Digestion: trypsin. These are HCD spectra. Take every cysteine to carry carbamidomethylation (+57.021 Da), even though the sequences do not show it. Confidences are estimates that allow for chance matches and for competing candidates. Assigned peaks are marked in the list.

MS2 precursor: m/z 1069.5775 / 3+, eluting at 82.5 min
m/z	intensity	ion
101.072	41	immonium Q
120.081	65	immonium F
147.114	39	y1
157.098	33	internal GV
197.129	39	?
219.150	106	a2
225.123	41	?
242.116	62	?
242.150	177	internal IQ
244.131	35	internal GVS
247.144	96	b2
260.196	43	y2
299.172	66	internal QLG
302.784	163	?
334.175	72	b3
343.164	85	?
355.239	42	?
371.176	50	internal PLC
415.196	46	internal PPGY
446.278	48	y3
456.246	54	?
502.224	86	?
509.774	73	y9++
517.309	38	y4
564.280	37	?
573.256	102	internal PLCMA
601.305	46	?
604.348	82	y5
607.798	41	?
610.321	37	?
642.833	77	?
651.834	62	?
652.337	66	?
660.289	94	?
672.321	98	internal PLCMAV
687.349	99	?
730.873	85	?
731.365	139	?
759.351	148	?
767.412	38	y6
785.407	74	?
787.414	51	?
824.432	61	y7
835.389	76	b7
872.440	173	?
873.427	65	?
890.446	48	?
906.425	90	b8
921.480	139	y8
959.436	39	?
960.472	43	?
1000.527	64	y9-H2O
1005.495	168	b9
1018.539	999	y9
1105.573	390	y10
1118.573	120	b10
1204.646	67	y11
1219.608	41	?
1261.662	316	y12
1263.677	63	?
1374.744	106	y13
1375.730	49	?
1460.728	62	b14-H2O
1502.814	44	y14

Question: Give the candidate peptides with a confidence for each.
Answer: FVSPLCMAVLTTASIIQLGVSPPGYSAWIK
Reliability: 0.99

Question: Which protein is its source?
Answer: Sodium-dependent neutral amino acid transporter SLC6A17 (Slc6a17, Q8BJI1, Mus musculus), residues 574 to 603; the same sequence is also encoded elsewhere (other genes: 1).

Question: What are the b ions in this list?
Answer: b2, b3, b7, b8, b9 and b10.